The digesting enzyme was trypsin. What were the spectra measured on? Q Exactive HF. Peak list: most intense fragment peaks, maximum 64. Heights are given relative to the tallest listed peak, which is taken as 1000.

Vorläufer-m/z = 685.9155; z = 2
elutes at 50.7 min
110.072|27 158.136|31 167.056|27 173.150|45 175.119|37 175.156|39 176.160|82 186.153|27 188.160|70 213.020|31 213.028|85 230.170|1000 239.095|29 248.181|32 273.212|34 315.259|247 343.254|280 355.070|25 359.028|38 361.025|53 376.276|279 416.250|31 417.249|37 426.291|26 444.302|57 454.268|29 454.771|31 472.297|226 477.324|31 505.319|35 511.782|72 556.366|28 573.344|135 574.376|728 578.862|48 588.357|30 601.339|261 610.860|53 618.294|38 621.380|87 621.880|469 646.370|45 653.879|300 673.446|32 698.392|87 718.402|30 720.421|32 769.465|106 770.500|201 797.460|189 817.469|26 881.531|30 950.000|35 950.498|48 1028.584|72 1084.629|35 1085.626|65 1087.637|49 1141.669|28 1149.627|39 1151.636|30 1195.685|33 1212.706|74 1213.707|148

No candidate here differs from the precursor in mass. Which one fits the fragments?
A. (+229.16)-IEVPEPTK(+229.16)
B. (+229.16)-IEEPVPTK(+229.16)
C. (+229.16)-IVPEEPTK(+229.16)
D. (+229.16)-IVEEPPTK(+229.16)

The peptide is (+229.16)-IEEPVPTK(+229.16) (B). The counts of b and y ions that match are 7 for A, 11 for B, 6 for C and 6 for D.

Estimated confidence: 99%
Fragment matches: 230.17 [cleaved tag] | 574.38 [y(3)] | 343.25 [b(1)] | 376.28 [y(1)] | 601.34 [b(3)] | 315.26 [a(1)] | 472.30 [b(2)] | 770.50 [y(5)] | 797.46 [b(5)] | 573.34 [a(3)] | 769.47 [a(5)] | 698.39 [b(4)] | 1028.58 [y(7)] | 444.30 [a(2)] | 673.45 [y(4)] | 477.32 [y(2)] | 881.53 [y(6)-H2O] | 556.37 [y(3)-H2O]